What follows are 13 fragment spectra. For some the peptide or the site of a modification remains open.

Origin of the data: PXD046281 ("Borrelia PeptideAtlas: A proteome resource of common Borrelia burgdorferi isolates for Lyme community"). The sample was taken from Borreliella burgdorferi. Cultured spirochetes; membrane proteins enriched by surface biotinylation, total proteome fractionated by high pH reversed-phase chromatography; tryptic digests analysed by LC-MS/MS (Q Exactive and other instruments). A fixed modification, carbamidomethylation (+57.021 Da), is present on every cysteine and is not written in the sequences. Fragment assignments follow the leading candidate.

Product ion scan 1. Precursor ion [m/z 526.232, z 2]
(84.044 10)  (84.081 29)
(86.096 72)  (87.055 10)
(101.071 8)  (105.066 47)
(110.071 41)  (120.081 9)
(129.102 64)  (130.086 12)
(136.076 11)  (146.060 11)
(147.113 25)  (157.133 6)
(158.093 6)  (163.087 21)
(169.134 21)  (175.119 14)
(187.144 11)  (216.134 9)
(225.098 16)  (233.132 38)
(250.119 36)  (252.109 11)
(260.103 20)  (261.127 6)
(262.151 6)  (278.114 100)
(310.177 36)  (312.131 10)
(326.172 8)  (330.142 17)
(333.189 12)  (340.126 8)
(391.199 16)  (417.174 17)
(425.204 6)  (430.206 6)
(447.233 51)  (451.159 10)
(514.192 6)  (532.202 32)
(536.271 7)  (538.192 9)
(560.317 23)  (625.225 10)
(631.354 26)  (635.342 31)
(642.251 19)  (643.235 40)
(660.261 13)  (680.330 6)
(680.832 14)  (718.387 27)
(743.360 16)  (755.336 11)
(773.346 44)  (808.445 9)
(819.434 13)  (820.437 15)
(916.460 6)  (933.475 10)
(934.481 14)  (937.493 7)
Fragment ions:
- 175.119: y1+ +R
- 262.151: y2+ +S
- 278.114: b2+ +NY
- 642.251: b5+ +NYS
- 158.093: y1-NH3+
- 260.103: b2-H2O+
- 538.192: b4-NH3+
- 625.225: b5-NH3+
- 87.055: a1+
- 250.119: a2+
- 120.081: immonium F
- 136.076: immonium Y
Putative peptide: NYNYSFSR selected as M+1 (prob. 0.85)
Formula: C47H63N13O15 | Backbone bonds with an ion: 4 of 7 | Order not fixed by the main ion series: N1-Y2, N3-S5

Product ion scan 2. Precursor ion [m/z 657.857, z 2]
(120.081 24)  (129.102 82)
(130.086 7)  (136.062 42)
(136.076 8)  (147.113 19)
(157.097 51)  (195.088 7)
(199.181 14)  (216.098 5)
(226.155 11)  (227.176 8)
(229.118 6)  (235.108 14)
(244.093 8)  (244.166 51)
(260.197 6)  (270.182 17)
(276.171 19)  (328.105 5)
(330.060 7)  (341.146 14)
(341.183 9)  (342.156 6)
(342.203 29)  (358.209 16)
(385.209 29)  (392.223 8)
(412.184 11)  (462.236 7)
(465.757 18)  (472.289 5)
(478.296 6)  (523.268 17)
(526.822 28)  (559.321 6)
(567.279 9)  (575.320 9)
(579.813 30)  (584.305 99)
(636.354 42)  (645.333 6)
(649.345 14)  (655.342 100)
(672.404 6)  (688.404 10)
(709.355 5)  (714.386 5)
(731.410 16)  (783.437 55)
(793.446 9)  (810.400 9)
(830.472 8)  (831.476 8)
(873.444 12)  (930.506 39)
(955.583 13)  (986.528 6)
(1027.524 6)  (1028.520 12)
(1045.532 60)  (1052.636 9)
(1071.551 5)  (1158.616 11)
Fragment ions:
- 147.113: y1+ +K
- 244.166: y2+ +P
- 358.209: y3+ +N
- 584.305: y5+ +PE
- 655.342: y6+ +A
- 783.437: y7+ +K
- 392.223: y7++
- 930.506: y8+ +F
- 465.757: y8++
- 1045.532: y9+ +D
- 523.268: y9++
- 1158.616: y10+ +L
- 579.813: y10++
- 129.102: y1-H2O+
- 130.086: y1-NH3+
- 226.155: y2-H2O+
- 341.183: y3-NH3+
- 567.279: y5-NH3+
- 1027.524: y9-H2O+
- 216.098: internal-EN-CO
- 229.118: internal-LD
- 244.093: internal-EN
- 276.171: internal-FK
- 341.146: internal-PEN
- 412.184: internal-APEN
- 462.236: internal-DFKA
- 120.081: immonium F
- 342.156: internal-PEN M+1
- 1028.520: y9-H2O+ M+1
Putative peptide: [+42.0106]-LLDFKAPENPK selected as M+1 (prob. 0.90)
Formula: C61H96N14O18 | Backbone bonds with an ion: 9 of 10 | Order not fixed by the main ion series: P7-E8

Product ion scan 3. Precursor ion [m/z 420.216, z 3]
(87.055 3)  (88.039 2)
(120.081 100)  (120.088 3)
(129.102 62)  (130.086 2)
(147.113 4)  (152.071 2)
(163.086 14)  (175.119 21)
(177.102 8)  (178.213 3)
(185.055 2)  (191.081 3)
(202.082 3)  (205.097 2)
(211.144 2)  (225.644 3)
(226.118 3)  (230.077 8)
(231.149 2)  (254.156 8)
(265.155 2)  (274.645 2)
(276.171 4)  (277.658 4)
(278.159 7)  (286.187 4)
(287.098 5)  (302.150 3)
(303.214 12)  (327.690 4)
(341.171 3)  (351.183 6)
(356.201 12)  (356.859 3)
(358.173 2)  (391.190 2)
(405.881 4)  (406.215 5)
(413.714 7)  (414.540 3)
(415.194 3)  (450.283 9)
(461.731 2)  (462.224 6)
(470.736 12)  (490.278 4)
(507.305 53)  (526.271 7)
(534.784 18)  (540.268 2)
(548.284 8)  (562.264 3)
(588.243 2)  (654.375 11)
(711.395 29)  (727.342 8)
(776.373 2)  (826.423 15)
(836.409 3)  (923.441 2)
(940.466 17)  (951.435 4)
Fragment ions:
- 175.119: y1+ +R
- 303.214: y2+ +K
- 450.283: y3+ +F
- 225.644: y3++
- 507.305: y4+ +G
- 254.156: y4++
- 654.375: y5+ +F
- 327.690: y5++
- 711.395: y6+ +G
- 356.201: y6++
- 826.423: y7+ +D
- 413.714: y7++
- 940.466: y8+ +N
- 470.736: y8++
- 534.784: y9++ +K
- 356.859: y9+++
- 286.187: y2-NH3+
- 490.278: y4-NH3+
- 923.441: y8-NH3+
- 461.731: y8-H2O++
- 462.224: y8-NH3++
- 526.271: y9-NH3++
- 415.194: b3-NH3+
- 177.102: internal-GF-CO
- 202.082: internal-ND-CO
- 205.097: internal-GF
- 230.077: internal-ND
- 276.171: internal-FK
- 287.098: internal-NDG
- 358.173: internal-KND
- 87.055: immonium N
- 88.039: immonium D
- 120.081: immonium F
Putative peptide: [+42.0106]-FKNDGFGFKR selected as M+1 (prob. 0.90)
Formula: C59H84N16O15 | Backbone bonds with an ion: 9 of 9 | Order not fixed by the main ion series: none

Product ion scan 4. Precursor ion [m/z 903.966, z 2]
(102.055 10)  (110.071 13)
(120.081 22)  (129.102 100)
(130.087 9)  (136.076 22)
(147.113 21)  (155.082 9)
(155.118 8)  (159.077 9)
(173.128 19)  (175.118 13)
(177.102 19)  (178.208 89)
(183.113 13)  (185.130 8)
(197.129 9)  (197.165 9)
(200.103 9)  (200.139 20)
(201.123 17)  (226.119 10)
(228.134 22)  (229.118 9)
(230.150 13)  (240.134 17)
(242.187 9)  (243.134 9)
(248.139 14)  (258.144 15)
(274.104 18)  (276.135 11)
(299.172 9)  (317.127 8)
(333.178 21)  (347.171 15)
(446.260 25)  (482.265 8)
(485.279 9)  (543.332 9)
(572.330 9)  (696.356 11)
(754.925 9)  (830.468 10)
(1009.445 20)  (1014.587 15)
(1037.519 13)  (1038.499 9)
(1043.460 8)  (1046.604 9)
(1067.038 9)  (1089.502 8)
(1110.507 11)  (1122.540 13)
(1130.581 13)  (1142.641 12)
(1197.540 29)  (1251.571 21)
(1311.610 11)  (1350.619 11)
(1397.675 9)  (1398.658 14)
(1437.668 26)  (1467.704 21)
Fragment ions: -
Putative peptide: no peptide assigned

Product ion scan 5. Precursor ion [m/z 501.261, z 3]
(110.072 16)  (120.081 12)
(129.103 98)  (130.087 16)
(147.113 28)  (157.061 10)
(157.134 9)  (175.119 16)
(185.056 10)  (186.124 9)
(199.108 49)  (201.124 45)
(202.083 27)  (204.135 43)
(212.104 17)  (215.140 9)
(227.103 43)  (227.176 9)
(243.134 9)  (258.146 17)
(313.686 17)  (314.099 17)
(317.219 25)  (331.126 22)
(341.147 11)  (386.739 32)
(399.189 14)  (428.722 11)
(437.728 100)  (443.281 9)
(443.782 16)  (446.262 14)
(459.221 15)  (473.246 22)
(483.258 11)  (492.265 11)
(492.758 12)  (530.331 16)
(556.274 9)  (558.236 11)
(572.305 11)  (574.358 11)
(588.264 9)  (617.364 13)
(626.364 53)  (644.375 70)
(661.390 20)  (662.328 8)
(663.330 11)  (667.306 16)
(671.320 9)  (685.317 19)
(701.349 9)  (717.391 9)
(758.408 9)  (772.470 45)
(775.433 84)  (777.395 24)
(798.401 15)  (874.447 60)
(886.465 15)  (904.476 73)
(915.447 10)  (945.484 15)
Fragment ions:
- 147.113: y1+ +K
- 204.135: y2+ +G
- 317.219: y3+ +I
- 617.364: y6+ +DGK
- 777.395: y7+ +C
- 874.447: y8+ +P
- 437.728: y8++
- 945.484: y9+ +A
- 473.246: y9++
- 202.083: b2+ +SN
- 331.126: b3+ +E
- 129.103: y1-H2O+
- 130.087: y1-NH3+
- 186.124: y2-H2O+
- 428.722: y8-H2O++
- 185.056: b2-NH3+
- 314.099: b3-NH3+
- 558.236: internal-PCDGK
- 671.320: internal-PCDGKI
Putative peptide: SNELLAPCDGKIGK (prob. 0.99)
Formula: C63H108N18O22S | Backbone bonds with an ion: 9 of 13 | Order not fixed by the main ion series: S1-N2, D9-K11

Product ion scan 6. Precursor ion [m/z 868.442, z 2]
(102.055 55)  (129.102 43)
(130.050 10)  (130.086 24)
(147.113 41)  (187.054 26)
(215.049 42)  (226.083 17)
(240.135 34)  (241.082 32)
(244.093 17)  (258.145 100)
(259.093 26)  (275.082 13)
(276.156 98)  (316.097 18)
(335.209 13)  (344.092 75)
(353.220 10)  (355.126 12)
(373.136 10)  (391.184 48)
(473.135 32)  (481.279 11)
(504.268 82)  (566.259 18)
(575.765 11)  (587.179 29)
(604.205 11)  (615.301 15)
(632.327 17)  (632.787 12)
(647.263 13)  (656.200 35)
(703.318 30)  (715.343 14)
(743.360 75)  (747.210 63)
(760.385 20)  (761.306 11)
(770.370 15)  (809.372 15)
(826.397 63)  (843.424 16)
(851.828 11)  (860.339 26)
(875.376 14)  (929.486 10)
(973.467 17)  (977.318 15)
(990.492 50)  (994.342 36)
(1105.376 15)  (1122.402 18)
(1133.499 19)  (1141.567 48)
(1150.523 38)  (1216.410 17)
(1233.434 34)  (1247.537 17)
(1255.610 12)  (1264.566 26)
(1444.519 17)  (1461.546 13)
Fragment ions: -
Putative peptide: no reliable match

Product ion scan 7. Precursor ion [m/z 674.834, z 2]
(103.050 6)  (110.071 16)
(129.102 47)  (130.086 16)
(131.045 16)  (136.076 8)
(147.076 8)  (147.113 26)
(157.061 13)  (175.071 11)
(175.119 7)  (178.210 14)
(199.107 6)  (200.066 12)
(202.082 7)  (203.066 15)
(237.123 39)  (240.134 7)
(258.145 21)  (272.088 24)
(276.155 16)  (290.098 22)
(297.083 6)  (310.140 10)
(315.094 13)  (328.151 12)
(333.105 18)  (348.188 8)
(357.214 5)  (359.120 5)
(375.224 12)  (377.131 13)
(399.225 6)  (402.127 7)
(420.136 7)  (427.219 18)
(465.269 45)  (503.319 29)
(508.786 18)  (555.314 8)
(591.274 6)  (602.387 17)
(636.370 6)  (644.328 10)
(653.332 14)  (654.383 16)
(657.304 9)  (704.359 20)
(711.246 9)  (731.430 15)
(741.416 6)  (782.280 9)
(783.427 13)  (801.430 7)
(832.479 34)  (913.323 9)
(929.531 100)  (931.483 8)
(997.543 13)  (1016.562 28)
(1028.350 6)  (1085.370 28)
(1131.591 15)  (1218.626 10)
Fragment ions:
- 147.113: y1+ +K
- 276.155: y2+ +E
- 375.224: y3+ +V
- 503.319: y4+ +K
- 602.387: y5+ +V
- 731.430: y6+ +E
- 832.479: y7+ +T
- 929.531: y8+ +P
- 465.269: y8++
- 1016.562: y9+ +S
- 508.786: y9++
- 1131.591: y10+ +D
- 1218.626: y11+ +S
- 129.102: y1-H2O+
- 130.086: y1-NH3+
- 258.145: y2-H2O+
- 357.214: y3-H2O+
- 175.071: internal-SD-CO
- 199.107: internal-PT
- 203.066: internal-SD
- 272.088: internal-SDS-H2O
- 290.098: internal-SDS
- 310.140: internal-PTE-H2O
- 328.151: internal-PTE
- 427.219: internal-PTEV
- 555.314: internal-PTEVK
- 654.383: internal-PTEVKV
Putative peptide: [+42.0106]-SSDSPTEVKVEK selected as M+1 (prob. 0.99)
Formula: C56H94N14O24 | Backbone bonds with an ion: 11 of 11 | Order not fixed by the main ion series: none

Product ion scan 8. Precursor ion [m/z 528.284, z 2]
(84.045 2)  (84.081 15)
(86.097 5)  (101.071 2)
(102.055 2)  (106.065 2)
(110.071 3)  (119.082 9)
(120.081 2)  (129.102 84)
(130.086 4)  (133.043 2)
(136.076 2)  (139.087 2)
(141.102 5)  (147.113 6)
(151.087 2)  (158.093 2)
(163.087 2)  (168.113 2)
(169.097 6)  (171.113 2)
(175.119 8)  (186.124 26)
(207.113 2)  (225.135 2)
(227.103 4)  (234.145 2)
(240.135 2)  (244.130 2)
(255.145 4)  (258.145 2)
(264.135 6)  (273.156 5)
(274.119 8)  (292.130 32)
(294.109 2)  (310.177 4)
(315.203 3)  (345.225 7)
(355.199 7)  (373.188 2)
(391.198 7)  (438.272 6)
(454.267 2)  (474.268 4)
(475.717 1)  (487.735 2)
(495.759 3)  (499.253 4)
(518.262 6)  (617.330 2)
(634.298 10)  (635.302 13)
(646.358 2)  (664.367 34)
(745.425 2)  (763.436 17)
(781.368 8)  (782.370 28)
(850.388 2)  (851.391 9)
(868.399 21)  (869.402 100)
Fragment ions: -
Putative peptide: unidentified

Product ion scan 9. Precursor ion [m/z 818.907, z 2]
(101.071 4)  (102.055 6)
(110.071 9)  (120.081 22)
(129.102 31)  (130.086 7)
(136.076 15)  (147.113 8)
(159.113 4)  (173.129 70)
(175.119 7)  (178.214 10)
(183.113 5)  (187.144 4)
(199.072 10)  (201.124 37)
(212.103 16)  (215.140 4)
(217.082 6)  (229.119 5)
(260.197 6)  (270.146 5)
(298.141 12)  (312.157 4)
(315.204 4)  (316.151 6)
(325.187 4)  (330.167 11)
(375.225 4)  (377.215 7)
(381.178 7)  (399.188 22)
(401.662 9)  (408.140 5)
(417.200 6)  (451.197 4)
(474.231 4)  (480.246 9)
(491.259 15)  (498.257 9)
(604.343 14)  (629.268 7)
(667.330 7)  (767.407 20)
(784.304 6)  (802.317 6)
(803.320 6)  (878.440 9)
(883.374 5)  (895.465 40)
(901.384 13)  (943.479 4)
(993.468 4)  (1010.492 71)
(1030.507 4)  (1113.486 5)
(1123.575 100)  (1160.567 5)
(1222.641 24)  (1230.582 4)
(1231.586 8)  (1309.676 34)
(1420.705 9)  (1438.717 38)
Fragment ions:
- 147.113: y1+ +K
- 260.197: y2+ +L
- 767.407: y6+
- 895.465: y7+ +Q
- 1123.575: y9+ +DL
- 129.102: y1-H2O+
- 130.086: y1-NH3+
- 878.440: y7-NH3+
- 101.071: immonium Q
Putative peptide: [+42.0106]-N[+0.9840]KLN[+0.9840]DLQLLNS[+79.9663]LK (prob. 0.85)
Formula: C68H118N17O27P | Backbone bonds with an ion: 5 of 12 | Order not fixed by the main ion series: N1-N4, D5-L6, L8-S11

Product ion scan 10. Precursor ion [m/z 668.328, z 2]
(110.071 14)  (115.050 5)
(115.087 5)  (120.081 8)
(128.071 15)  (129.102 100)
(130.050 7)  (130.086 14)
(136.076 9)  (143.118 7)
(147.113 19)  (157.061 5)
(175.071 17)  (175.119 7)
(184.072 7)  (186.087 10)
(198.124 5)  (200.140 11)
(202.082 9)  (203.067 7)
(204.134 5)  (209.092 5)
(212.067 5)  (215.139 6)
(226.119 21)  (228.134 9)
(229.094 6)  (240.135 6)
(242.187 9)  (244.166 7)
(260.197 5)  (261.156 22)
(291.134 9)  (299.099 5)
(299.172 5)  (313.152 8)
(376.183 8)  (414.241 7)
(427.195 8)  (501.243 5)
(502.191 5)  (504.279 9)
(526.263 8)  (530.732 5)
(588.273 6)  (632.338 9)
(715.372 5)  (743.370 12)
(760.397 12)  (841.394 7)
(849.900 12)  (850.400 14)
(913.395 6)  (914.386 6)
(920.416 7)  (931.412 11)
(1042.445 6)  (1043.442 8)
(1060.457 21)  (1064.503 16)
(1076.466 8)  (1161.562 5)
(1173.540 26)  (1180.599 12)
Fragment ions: -
Putative peptide: unknown

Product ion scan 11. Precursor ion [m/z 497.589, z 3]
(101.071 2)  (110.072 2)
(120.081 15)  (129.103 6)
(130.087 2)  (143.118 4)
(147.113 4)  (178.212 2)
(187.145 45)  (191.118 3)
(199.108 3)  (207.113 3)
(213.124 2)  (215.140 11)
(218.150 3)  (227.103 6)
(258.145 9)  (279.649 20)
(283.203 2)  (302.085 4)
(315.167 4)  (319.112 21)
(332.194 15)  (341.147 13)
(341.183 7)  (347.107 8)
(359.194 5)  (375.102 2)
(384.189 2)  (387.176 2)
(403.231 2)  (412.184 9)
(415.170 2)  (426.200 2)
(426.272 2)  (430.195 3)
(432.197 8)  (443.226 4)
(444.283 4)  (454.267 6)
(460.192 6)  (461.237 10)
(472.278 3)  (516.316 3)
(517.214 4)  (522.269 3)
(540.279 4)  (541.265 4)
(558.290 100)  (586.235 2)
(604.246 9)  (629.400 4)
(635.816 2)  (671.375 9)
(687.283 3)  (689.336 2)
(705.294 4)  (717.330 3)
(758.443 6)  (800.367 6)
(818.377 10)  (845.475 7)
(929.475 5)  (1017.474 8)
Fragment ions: -
Putative peptide: no peptide assigned

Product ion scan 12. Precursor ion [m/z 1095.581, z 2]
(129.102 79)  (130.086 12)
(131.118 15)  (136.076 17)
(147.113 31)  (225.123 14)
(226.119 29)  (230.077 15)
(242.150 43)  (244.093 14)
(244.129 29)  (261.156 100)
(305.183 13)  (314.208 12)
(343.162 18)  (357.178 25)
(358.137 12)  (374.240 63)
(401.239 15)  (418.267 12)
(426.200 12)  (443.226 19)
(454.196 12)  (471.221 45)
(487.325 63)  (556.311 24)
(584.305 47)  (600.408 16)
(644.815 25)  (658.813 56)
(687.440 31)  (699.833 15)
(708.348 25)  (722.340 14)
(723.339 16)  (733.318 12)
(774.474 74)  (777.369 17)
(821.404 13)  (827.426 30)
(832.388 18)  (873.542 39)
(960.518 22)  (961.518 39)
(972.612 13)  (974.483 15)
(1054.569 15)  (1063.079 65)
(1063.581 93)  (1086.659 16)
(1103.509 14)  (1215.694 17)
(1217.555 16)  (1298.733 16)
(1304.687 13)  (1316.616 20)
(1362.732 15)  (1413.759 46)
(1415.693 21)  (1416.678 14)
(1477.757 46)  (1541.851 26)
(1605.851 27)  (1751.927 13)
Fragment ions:
- 147.113: y1+ +K
- 261.156: y2+ +N
- 374.240: y3+ +L
- 487.325: y4+ +L
- 600.408: y5+ +L
- 687.440: y6+ +S
- 774.474: y7+ +S
- 873.542: y8+ +V
- 972.612: y9+ +V
- 1086.659: y10+ +N
- 1215.694: y11+ +E
- 1362.732: y12+ +M[+15.9949]
- 1477.757: y13+ +D
- 1605.851: y14+ +K
- 242.150: b2+ +IQ
- 357.178: b3+ +D
- 471.221: b4+ +N
- 584.305: b5+ +L
- 827.426: b7+ +KD
- 1103.509: b9+ +M[+15.9949]E
- 1217.555: b10+ +N
- 1316.616: b11+ +V
- 658.813: b11++
- 1415.693: b12+ +V
- 708.348: b12++
- 129.102: y1-H2O+
- 130.086: y1-NH3+
- 244.129: y2-NH3+
- 1298.733: y12-CH4SO+
- 1413.759: y13-CH4SO+
- 1541.851: y14-CH4SO+
- 225.123: b2-NH3+
- 454.196: b4-NH3+
- 699.833: b12-NH3++
- 1751.927: b16-CH4SO+
- 443.226: a4+
- 556.311: a5+
- 1063.079: parent-CH4SO++
- 230.077: internal-DN
- 244.093: internal-QD
- 314.208: internal-SLL
- 343.162: internal-DNL
- 358.137: internal-QDN
- 401.239: internal-SSLL
- 1063.581: parent-CH4SO++ M+1
- 1416.678: b12+ M+1
Putative peptide: IQDNLKDM[+15.9949]ENVVSSLLLNK selected as M+1 (prob. 0.99)
Formula: C93H161N25O33S | Backbone bonds with an ion: 17 of 18 | Order not fixed by the main ion series: I1-Q2

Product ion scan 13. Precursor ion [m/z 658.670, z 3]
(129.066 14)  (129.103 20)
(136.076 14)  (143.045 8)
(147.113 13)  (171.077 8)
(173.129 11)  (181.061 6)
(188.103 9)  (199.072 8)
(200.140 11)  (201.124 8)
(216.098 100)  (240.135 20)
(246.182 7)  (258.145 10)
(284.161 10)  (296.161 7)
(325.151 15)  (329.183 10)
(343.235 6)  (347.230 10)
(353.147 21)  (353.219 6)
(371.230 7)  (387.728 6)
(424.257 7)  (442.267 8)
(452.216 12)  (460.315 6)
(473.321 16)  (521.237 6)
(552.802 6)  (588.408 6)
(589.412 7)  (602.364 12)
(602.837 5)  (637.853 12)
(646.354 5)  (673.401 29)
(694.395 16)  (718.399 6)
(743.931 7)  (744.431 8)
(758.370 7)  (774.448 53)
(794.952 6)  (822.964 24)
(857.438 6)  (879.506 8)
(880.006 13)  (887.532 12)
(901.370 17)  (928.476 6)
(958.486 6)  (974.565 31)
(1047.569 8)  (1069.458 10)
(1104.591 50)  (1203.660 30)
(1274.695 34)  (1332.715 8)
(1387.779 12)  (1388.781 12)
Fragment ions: -
Putative peptide: unassigned